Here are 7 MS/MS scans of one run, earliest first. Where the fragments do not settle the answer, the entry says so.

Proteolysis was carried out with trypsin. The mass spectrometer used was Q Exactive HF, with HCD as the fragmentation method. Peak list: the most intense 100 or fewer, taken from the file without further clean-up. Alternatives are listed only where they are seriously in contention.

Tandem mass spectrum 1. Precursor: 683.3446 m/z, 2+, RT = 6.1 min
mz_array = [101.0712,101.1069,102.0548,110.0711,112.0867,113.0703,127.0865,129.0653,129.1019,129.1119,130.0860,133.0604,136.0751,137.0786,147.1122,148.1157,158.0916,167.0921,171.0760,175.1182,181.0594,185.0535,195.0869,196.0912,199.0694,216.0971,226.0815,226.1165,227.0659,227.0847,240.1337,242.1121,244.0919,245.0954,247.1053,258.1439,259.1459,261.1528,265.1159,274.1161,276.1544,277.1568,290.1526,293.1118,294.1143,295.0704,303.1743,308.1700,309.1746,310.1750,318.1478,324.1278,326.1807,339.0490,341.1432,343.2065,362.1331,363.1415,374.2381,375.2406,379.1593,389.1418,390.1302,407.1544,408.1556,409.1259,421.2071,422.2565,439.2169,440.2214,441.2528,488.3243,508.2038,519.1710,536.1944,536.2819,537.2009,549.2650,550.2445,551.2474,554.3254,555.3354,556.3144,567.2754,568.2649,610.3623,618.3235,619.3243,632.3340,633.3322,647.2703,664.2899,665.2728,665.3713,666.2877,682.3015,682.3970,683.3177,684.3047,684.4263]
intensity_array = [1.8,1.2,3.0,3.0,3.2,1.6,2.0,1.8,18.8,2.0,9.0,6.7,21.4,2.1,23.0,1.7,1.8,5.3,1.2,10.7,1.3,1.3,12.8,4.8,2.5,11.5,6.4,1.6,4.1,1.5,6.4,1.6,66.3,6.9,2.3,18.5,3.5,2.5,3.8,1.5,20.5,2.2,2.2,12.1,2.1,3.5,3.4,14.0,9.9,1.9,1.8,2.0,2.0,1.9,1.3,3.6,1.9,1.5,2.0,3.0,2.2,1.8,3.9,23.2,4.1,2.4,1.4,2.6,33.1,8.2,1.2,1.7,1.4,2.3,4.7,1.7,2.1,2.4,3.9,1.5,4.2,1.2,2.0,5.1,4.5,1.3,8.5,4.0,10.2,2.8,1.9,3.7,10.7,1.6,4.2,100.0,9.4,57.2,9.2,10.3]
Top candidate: none found

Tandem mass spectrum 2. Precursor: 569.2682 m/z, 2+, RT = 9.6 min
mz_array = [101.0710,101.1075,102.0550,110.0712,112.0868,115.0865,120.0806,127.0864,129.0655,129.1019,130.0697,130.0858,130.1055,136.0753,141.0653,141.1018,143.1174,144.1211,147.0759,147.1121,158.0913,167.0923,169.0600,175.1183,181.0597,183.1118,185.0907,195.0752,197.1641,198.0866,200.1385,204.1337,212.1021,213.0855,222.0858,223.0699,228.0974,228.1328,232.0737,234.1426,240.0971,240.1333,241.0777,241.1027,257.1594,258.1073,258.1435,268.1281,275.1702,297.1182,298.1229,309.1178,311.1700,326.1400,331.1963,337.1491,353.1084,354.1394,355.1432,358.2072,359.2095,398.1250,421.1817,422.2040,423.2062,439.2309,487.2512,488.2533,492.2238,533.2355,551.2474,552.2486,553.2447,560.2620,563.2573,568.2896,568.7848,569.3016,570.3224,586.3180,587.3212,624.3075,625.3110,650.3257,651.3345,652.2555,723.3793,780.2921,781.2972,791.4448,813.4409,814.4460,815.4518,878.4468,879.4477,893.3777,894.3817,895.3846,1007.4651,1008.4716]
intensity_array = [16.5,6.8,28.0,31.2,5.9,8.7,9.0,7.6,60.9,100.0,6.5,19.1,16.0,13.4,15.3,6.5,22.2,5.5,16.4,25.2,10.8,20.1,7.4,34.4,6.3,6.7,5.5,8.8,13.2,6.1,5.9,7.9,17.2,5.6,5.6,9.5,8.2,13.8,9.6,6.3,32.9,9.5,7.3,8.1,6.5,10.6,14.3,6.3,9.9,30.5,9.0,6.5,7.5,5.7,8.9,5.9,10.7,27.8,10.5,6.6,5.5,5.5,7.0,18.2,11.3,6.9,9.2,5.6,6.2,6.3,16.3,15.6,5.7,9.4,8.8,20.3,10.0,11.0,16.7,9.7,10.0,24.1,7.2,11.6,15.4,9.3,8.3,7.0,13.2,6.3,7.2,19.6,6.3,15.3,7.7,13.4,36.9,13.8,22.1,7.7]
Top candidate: QGNDVGTQYR [tentative, 55%]
Fragment assignments: 175.12 -> y1 +R, 624.31 -> y5, 723.38 -> y6 +V, 169.06 -> b2-NH3, 398.13 -> b4-NH3, 553.24 -> b6-H2O, 101.07 -> a1, 158.09 -> a2, 560.26 -> precursor-H2O^2, 112.09 -> imm(R-NH3), 136.08 -> imm(Y), 625.31 -> y5 isotope

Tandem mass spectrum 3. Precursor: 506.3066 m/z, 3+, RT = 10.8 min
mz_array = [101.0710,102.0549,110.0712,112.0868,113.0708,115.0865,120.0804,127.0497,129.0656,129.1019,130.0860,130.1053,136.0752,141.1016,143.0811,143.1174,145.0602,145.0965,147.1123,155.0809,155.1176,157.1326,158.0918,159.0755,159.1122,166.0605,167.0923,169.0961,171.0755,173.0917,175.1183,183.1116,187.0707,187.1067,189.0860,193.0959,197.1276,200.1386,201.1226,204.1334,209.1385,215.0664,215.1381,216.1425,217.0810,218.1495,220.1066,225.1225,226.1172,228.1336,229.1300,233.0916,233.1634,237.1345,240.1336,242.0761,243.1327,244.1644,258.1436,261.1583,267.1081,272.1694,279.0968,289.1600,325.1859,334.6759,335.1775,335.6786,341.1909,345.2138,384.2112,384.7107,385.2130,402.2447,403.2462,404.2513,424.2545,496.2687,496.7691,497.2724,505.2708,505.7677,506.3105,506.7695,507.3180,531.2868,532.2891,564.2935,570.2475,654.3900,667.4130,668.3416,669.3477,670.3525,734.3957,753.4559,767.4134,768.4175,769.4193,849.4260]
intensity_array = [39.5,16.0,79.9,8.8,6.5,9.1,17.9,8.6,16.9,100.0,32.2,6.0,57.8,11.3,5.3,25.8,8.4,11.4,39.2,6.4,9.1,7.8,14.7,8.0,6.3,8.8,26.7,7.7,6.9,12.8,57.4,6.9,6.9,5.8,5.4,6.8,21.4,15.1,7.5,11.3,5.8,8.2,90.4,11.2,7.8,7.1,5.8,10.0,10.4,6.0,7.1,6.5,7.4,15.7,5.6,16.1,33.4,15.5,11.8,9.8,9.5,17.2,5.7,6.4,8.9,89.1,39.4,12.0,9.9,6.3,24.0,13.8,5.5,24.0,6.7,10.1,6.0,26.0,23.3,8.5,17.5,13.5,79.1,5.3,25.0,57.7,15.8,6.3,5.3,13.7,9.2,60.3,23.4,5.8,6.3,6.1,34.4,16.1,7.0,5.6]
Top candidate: no confident match

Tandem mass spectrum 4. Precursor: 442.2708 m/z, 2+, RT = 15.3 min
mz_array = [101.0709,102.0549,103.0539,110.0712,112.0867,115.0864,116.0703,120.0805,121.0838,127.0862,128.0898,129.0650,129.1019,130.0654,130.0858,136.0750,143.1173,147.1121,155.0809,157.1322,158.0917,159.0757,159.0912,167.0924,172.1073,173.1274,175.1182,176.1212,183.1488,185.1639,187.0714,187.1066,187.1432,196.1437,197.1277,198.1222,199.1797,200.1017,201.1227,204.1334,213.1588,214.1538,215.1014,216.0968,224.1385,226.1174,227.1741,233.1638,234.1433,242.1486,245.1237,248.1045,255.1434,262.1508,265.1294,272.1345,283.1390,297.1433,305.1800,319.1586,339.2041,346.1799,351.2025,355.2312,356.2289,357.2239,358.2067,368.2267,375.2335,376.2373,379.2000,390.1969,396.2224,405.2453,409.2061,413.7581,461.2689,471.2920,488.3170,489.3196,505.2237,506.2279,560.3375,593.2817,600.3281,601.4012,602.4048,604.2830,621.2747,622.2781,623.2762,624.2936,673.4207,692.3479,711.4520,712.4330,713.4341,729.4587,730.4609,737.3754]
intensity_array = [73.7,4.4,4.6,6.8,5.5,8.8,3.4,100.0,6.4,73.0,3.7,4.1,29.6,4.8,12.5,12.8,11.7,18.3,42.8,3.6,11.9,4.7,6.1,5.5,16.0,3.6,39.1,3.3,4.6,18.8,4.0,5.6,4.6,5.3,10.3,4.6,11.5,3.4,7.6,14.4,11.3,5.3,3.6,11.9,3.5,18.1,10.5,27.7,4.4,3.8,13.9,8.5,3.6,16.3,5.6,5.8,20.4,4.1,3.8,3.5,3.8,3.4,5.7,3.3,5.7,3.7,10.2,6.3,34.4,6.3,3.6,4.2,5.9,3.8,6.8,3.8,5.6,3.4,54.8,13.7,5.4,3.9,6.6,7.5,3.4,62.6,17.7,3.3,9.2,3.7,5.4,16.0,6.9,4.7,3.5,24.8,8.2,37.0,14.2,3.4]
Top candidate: GPQLILSR [firm, 98%]
Explained intensity: 57%
Fragment assignments: 175.12 -> y1 +R, 262.15 -> y2 +S, 375.23 -> y3 +L, 488.32 -> y4 +I, 601.40 -> y5 +L, 729.46 -> y6 +Q, 413.76 -> y7^2 +P, 155.08 -> b2 +GP, 283.14 -> b3 +Q, 396.22 -> b4 +L, 158.09 -> y1-NH3, 245.12 -> y2-NH3, 357.22 -> y3-H2O, 358.21 -> y3-NH3, 471.29 -> y4-NH3, 711.45 -> y6-H2O, 712.43 -> y6-NH3, 356.23 -> y6-H2O^2, 405.25 -> y7-NH3^2, 265.13 -> b3-H2O, 379.20 -> b4-NH3, 127.09 -> a2, 255.14 -> a3, 368.23 -> a4, 173.13 -> internal LS-CO, 198.12 -> internal PQ-CO, 199.18 -> internal LI-CO, 201.12 -> internal LS, 214.15 -> internal QL-CO, 226.12 -> internal PQ, 227.17 -> internal LI, 242.15 -> internal QL, 339.20 -> internal PQL, 355.23 -> internal QLI, 101.07 -> imm(Q), 112.09 -> imm(R-NH3), 128.09 -> a2 isotope, 176.12 -> y1 isotope, 376.24 -> y3 isotope, 489.32 -> y4 isotope, 602.40 -> y5 isotope, 713.43 -> y6-NH3 isotope, 730.46 -> y6 isotope

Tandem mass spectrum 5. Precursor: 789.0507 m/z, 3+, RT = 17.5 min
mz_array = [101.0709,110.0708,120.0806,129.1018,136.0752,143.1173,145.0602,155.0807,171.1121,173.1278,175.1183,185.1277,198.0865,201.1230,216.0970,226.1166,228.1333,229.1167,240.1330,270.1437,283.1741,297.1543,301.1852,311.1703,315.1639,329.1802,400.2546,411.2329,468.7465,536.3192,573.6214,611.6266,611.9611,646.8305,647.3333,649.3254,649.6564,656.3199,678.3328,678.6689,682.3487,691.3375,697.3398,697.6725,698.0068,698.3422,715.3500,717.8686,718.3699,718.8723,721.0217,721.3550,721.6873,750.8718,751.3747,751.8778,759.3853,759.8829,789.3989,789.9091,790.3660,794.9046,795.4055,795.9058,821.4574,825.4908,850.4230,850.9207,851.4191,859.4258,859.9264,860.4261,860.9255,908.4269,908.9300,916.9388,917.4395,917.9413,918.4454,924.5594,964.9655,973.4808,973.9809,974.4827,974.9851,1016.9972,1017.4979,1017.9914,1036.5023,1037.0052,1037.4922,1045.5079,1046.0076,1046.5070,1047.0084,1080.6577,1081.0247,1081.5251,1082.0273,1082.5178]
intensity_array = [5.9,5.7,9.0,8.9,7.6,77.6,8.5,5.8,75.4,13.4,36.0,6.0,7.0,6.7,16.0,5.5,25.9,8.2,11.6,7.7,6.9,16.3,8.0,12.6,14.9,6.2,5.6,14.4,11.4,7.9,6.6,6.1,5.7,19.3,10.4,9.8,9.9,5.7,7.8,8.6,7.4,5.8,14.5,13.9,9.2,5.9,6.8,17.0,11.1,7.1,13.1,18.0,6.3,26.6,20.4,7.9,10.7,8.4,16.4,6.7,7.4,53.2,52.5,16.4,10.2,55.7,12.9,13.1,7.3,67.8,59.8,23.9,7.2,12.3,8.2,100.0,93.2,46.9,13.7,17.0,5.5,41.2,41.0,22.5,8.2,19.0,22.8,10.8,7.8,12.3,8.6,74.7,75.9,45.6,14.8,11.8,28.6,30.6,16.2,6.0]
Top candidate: no confident match

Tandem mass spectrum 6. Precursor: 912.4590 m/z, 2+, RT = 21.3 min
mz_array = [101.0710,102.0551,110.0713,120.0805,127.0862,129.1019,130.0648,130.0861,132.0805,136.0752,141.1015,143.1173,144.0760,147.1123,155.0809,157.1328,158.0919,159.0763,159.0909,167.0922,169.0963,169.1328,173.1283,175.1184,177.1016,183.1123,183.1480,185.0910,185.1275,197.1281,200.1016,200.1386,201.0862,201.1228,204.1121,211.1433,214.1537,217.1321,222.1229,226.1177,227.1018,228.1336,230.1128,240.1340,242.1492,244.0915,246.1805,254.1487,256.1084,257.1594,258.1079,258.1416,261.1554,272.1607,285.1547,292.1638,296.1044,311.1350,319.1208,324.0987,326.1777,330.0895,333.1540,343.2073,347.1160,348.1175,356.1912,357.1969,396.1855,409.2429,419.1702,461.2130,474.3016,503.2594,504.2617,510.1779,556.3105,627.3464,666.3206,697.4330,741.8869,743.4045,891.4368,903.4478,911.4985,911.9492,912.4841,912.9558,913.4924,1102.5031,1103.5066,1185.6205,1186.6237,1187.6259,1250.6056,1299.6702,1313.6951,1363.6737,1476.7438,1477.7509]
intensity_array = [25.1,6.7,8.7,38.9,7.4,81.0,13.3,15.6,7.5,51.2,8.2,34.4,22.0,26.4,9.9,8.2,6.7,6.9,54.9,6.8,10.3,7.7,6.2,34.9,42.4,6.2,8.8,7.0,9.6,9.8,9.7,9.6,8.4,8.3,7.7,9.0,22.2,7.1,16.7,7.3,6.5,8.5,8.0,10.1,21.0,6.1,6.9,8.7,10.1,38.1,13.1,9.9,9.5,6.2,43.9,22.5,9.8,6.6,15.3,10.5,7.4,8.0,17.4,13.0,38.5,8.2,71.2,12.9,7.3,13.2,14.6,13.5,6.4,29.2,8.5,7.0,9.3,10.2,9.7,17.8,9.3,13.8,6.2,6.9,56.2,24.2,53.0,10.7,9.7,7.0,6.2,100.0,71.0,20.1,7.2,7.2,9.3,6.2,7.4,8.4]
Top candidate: no reliable match

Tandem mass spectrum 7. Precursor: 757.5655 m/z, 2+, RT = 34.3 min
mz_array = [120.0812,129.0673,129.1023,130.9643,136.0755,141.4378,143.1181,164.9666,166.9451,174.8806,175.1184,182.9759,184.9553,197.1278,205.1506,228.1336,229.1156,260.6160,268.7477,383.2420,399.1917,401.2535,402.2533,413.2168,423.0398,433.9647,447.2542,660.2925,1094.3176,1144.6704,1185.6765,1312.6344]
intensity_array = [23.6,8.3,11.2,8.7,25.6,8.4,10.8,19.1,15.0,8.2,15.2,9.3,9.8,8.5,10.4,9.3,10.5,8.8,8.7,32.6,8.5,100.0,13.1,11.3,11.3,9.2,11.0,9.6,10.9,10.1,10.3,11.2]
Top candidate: no confident match